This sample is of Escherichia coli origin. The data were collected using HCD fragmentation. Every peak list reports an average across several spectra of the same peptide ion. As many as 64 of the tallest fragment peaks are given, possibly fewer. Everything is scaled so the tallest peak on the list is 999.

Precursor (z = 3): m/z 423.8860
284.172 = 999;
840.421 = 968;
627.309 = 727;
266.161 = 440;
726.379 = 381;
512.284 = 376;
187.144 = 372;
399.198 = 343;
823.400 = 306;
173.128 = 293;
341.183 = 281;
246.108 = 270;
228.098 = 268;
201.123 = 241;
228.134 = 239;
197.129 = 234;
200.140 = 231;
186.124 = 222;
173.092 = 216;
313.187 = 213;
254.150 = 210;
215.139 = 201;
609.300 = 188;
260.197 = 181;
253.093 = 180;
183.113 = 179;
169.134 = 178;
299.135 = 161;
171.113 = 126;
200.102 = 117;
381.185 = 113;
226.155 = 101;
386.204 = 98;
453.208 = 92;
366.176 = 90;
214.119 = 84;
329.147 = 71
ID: ASGTINVDIDHK
Probability correct: 99%
Modifications: none | Calculated monoisotopic mass: 1268.6361 Da | Cleavages seen: 6 of 11 | Residues whose order the peaks leave open: A1-I5, H11-K12
Peak assignments:
186.124  internal NV-CO
187.144  internal TI-CO
197.129  internal TI-H2O
200.102  y3++
200.140  internal IN-CO
214.119  internal NV
215.139  internal TI
228.098  internal SGT-H2O
228.134  internal IN
246.108  internal SGT
253.093  internal DH
266.161  y2-H2O
284.172  y2
299.135  b4-H2O
329.147  internal NVD
366.176  internal IDH
381.185  y3-H2O
386.204  internal GTIN
399.198  y3
512.284  y4
609.300  y5-H2O
627.309  y5
726.379  y6
823.400  y7-NH3
840.421  y7